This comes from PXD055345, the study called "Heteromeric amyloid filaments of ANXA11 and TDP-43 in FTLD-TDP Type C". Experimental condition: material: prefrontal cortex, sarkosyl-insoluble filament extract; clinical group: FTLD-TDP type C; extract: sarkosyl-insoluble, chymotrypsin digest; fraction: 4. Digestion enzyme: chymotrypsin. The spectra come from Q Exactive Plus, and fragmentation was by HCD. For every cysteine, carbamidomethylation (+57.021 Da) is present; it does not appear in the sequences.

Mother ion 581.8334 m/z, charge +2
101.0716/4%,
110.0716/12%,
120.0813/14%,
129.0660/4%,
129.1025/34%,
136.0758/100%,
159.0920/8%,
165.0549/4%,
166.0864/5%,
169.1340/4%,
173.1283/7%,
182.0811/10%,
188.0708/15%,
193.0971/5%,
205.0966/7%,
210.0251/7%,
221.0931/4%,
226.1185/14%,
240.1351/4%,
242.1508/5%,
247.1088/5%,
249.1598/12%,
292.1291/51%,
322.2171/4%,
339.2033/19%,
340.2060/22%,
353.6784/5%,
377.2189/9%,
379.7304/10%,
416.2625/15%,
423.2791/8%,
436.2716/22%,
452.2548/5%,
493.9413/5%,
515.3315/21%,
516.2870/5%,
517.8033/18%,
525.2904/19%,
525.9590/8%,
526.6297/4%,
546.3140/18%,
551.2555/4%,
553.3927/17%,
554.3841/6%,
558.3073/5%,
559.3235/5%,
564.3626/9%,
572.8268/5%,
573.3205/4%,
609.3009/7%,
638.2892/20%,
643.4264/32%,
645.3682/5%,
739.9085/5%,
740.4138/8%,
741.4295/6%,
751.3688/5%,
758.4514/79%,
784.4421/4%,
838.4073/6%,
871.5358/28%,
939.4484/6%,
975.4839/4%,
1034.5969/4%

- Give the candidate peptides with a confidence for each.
  AGYIDKVRQL
ID confidence: high

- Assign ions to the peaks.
  101.0716 (a2); 129.0660 (b2); 136.0758 (Imm-Y); 193.0971 (int GY-CO); 221.0931 (int GY); 242.1508 (y2-H2O); 292.1291 (b3); 322.2171 (y5++); 379.7304 (y6++); 416.2625 (y3); 436.2716 (y7++); 452.2548 (b8++); 515.3315 (y4); 516.2870 (b9++); 517.8033 (y8++); 546.3140 (y9++); 572.8268 (precursor-H2O++); 573.3205 (precursor-NH3++); 643.4264 (y5); 741.4295 (y6-NH3); 758.4514 (y6); 871.5358 (y7); 1034.5969 (y8)

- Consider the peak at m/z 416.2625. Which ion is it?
  m/z 416.2625 = y3; the last 3 residues (RQL), charge 1+.

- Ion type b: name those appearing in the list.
  b2, b3, b8 and b9.

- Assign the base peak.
  m/z 136.0758 corresponds to Imm-Y, i.e. the immonium ion of tyrosine.